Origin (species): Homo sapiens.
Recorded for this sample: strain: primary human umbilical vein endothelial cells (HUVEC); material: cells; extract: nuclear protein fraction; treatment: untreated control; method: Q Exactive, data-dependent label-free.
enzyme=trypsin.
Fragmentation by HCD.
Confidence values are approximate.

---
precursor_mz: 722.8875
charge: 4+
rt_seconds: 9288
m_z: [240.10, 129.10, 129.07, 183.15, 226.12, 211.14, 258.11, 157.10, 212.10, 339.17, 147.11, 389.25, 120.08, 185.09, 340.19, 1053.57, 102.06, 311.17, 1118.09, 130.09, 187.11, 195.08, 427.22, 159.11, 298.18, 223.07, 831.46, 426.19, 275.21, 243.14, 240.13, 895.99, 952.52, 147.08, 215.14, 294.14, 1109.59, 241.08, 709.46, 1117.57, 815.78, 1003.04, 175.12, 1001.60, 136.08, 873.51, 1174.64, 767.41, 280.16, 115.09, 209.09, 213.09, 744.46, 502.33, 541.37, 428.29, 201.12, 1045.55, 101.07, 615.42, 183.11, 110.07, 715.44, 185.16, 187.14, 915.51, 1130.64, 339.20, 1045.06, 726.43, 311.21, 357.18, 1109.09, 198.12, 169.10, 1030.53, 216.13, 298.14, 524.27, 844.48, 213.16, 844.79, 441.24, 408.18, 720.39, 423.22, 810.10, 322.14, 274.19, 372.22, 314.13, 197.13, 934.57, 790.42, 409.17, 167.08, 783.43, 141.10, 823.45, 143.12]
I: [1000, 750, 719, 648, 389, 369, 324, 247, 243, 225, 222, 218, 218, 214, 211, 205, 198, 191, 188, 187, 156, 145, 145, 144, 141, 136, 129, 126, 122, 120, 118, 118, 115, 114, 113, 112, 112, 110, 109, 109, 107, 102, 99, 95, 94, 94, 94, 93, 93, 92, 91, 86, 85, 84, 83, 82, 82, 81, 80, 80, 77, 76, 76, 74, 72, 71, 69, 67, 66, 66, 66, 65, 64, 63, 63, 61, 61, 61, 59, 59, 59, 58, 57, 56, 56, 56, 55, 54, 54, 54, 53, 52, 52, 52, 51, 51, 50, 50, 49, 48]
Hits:
  EQVSPLETTLEKFQQEKEELINKK [99%]
Mods: none
Molecular formula: C127H210N32O44
Matched intensity: 48%
Cleavages seen: 20 of 23
Source protein: DNA repair protein RAD50 (RAD50, Q92878)
Location: 910-933
Protein's organism: Homo sapiens
Residues the ladder does not order: E1-Q2, F13-Q15
What each peak is: y1 (147.11) | y2 (275.21) | y3 (389.25) | y4 (502.33) | y5 (615.42) | y6 (744.46) | y7 (873.51) | y8 (1001.60) | y9 (1130.64) | y12 2+ (767.41) | y13 2+ (831.46) | y14 2+ (895.99) | y15 2+ (952.52) | y16 2+ (1003.04) | y17 2+ (1053.57) | y18 2+ (1118.09) | y19 2+ (1174.64) | y19 3+ (783.43) | y20 3+ (815.78) | y21 3+ (844.79) | b2 (258.11) | b3 (357.18) | y1-H2O (129.10) | y1-NH3 (130.09) | y3-NH3 (372.22) | y17-NH3 2+ (1045.06) | y18-H2O 2+ (1109.09) | y18-NH3 2+ (1109.59) | b2-H2O (240.10) | b2-NH3 (241.08) | b3-H2O (339.17) | b4-H2O (426.19) | a1 (102.06) | internal-SPL-H2O (280.16) | internal-SPL (298.18) | internal-PLE (340.19) | internal-SPLE (427.22) | internal-PLET (441.24) | Imm-Q (101.07) | Imm-F (120.08)